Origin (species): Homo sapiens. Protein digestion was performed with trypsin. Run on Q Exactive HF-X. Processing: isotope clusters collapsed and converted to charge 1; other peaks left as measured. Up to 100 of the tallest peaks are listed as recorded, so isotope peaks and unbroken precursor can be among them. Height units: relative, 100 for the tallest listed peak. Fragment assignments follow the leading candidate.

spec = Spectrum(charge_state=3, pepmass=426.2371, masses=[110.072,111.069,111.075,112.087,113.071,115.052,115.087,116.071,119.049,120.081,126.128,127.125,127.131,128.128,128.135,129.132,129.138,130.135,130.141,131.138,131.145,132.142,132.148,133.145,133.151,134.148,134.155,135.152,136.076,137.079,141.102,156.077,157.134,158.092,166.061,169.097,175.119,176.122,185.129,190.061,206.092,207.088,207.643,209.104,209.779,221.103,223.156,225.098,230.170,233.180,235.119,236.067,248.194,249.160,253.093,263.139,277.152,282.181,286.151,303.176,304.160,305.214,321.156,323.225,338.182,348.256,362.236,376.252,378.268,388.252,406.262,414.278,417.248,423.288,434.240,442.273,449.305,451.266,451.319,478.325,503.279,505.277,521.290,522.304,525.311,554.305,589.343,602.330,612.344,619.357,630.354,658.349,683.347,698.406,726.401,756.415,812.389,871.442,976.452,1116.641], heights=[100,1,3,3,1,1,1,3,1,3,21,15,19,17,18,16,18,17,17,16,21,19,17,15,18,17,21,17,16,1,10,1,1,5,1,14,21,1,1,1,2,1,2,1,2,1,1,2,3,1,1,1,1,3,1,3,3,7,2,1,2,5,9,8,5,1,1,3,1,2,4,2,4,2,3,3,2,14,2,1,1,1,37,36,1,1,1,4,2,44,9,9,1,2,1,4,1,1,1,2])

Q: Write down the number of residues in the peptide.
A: The peptide is 8 residues long.

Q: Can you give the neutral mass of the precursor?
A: Using (m/z − 1.00728) × 3, the mass is 1275.689 Da.

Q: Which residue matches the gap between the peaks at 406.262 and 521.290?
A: Here the gap is 115.028, a match for aspartate (D) with its residue mass of 115.027.

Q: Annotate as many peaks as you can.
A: 175.119 y1, 338.182 y2, 451.266 y3, 522.304 y4, 619.357 y5, 756.415 y6, 871.442 y7, 406.262 b1, 521.290 b2, 658.349 b3, 158.092 y1-NH3, 321.156 y2-NH3, 434.240 y3-NH3, 505.277 y4-NH3, 602.330 y5-NH3, 503.279 b2-H2O, 378.268 a1, 630.354 a3, 141.102 PA-CO internal, 157.134 AL-CO internal, 169.097 PA internal, 185.129 AL internal, 225.098 DH-CO internal, 235.119 HP internal, 253.093 DH internal, 282.181 PAL internal, 110.072 immonium H, 112.087 immonium R-NH3, 136.076 immonium Y, 305.214 cleaved tag, 126.128 reporter ion, 127.125 reporter ion, 127.131 reporter ion, 128.128 reporter ion, 128.135 reporter ion, 129.132 reporter ion, 129.138 reporter ion, 130.135 reporter ion, 130.141 reporter ion, 131.138 reporter ion, 131.145 reporter ion, 132.142 reporter ion, 132.148 reporter ion, 133.145 reporter ion, 133.151 reporter ion, 134.148 reporter ion, 134.155 reporter ion, 135.152 reporter ion, 111.075 immonium H isotope, 137.079 immonium Y isotope, 176.122 y1 isotope

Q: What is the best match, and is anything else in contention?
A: {"(+304.21)-TDHPALYR": "99%"}

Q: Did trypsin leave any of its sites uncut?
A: No missed cleavages.